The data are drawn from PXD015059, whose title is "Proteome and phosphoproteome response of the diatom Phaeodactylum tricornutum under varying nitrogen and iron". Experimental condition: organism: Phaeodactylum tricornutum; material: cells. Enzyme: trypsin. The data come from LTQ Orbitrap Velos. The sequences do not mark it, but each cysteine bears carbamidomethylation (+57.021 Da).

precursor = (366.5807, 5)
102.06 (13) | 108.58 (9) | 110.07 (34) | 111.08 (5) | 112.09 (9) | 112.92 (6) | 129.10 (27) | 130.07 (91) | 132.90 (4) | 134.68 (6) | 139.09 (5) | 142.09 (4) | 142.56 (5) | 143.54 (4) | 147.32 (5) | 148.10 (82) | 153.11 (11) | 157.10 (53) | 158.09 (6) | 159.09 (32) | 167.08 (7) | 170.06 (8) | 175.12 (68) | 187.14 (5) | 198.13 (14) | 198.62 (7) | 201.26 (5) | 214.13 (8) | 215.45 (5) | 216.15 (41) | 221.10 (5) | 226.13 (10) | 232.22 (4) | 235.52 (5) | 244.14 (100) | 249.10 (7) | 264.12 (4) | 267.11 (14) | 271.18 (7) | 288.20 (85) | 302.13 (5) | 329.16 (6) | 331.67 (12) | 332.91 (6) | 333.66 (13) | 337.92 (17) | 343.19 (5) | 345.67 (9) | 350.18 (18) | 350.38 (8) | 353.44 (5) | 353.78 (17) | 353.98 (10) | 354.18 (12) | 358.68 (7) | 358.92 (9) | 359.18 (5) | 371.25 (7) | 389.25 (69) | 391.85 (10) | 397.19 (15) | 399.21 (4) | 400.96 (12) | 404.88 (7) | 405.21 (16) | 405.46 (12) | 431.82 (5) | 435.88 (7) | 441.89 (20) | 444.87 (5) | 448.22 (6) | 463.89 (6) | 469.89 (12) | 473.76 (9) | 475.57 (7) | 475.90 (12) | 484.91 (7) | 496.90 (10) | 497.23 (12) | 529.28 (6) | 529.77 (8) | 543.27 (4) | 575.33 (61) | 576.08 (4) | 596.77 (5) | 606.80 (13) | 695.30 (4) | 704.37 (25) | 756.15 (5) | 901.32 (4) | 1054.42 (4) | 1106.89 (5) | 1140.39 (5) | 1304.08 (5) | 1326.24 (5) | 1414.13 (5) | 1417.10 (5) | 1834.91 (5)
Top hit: RSPM[Oxidation]EHENKEWTLR
Estimated probability: 98%
Modified residues: oxidation on M4; Molecular formula: C77H121N25O25S; Calculated monoisotopic mass: 1827.8686 Da; Mass error: -0.8 ppm; Intensity explained: 48%; Bonds covered: 10 of 13
Fragment annotation:
mz,ion
175.12,y1
288.20,y2
389.25,y3
575.33,y4
704.37,y5
473.76,y7²⁺
359.18,y8³⁺
606.80,y9²⁺
404.88,y9³⁺
496.90,y11³⁺
244.14,b2
158.09,y1-NH3
271.18,y2-NH3
529.28,y8-H2O²⁺
226.13,b2-H2O
216.15,a2
353.78,precursor-CH4SO⁵⁺
249.10,internal-EH-H2O
267.11,internal-EH
102.06,Imm-E
110.07,Imm-H
112.09,Imm-R-NH3
159.09,Imm-W
111.08,Imm-H isotope
353.98,precursor-CH4SO⁵⁺ isotope
354.18,precursor-CH4SO⁵⁺ 2nd isotope
497.23,y11³⁺ isotope
529.77,y8-H2O²⁺ isotope